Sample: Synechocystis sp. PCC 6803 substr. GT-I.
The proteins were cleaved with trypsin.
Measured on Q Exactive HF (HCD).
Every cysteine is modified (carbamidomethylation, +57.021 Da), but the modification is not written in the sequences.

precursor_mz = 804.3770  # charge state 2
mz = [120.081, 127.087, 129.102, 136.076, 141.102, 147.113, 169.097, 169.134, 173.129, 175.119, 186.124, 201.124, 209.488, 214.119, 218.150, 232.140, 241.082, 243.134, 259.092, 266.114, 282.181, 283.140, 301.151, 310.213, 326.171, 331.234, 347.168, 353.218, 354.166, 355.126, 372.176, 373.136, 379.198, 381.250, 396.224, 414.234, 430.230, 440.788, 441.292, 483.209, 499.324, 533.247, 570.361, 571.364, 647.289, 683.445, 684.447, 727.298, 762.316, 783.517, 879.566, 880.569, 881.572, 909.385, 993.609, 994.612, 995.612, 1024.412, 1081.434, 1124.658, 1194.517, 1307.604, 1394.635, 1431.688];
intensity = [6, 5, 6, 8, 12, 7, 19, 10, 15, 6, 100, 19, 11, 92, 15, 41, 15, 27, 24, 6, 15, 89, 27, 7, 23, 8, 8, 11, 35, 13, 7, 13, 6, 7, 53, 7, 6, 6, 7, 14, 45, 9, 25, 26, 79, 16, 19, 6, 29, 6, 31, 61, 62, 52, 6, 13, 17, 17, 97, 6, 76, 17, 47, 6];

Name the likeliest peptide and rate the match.
NVSILGDFN[Deamidated]NWDGR, 98%

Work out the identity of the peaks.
{"y1+": 175.119, "y2+": 232.140, "y3+": 347.168, "y4+": 533.247, "y5+": 647.289, "y6+": 762.316, "y7+": 909.385, "y8+": 1024.412, "y9+": 1081.434, "y10+": 1194.517, "y11+": 1307.604, "y12+": 1394.635, "b2+": 214.119, "b3+": 301.151, "b4+": 414.234, "b3-H2O+": 283.140, "b4-H2O+": 396.224, "a2+": 186.124, "internal-SI-CO": 173.129, "internal-SI": 201.124, "imm. F": 120.081}

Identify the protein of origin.
1,4-alpha-glucan branching enzyme GlgB (glgB, P52981), residues 153 to 166.

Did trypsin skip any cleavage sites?
None.

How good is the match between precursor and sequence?
The calculated m/z equals 804.3761; accordingly, the error equals +1.2 ppm.